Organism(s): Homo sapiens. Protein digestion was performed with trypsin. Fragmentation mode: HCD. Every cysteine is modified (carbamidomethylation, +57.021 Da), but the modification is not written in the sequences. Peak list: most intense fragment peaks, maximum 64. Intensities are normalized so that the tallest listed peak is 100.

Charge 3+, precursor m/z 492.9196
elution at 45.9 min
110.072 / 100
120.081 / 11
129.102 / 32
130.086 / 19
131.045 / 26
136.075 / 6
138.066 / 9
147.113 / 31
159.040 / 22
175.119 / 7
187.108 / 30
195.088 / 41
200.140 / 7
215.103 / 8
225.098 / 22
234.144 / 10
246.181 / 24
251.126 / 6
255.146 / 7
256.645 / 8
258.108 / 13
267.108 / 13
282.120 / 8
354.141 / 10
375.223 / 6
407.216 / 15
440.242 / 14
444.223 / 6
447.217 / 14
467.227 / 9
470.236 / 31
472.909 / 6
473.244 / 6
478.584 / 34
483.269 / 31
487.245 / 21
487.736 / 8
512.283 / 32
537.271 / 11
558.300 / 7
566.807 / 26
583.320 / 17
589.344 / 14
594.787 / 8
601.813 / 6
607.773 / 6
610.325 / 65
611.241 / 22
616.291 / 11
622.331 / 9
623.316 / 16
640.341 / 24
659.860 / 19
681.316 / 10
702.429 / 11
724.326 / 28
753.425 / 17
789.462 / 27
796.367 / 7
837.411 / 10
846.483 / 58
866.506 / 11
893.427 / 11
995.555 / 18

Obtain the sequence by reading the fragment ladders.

Precursor m/z 492.9196, charge 3+, neutral mass 1475.737 Da.

The y ions, taken from the C-terminus, build up from water plus a proton (19.018):
y1 147.113: +128.095 = K
y2 246.181: +99.068 = V
y3 375.223: +129.042 = E
y4 512.283: +137.060 = H
y5 640.341: +128.058 = Q
y6 753.425: +113.084 = L/I
y7 866.506: +113.081 = L/I
y8 995.555: +129.049 = E
The last y ion falls 481.19 short of MH+, which corresponds to a gap (residues unknown)

b series, reading in from the N-terminus, initial value a proton (1.007):
b1 159.040: +158.033 = D with the terminal +43.01
b2 258.108: +99.068 = V
b? 611.241: +353.133 = a gap (residues unknown)
b? 724.326: +113.085 = L/I
b? 837.411: +113.085 = L/I

Given the precursor mass, the b ion at 258.108 and the y ion at 995.555 break bonds that are 224.09 apart: maybe H + S; order not shown

Sequence with mass gaps: (carb)-DV<gap 224.09>ELLQHEVK. Leu and Ile weigh the same, so both are written L.

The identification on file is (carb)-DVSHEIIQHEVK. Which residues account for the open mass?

224.09 = SH (calculated 224.091)
Total: 1475.737 Da calculated, 1475.737 Da from the precursor.

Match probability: 99%
Ions assigned: 110.072 immonium H, 129.102 y1-18, 130.086 y1-17, 131.045 a1, 147.113 y1, 159.040 b1, 187.108 internal VS, 225.098 internal SH, 246.181 y2, 256.645 y4^2+, 258.108 b2, 267.108 internal HE, 354.141 internal SHE, 375.223 y3, 407.216 y10^3+, 440.242 y11^3+, 467.227 internal SHEI, 487.245 p-17^3+, 512.283 y4, 558.300 y9-17^2+, 566.807 y9^2+, 601.813 y10-17^2+, 607.773 b10-17^2+, 610.325 y10^2+, 611.241 b5, 616.291 b10^2+, 622.331 y5-18, 623.316 y5-17, 640.341 y5, 659.860 y11^2+, 724.326 b6, 753.425 y6, 837.411 b7, 866.506 y7, 995.555 y8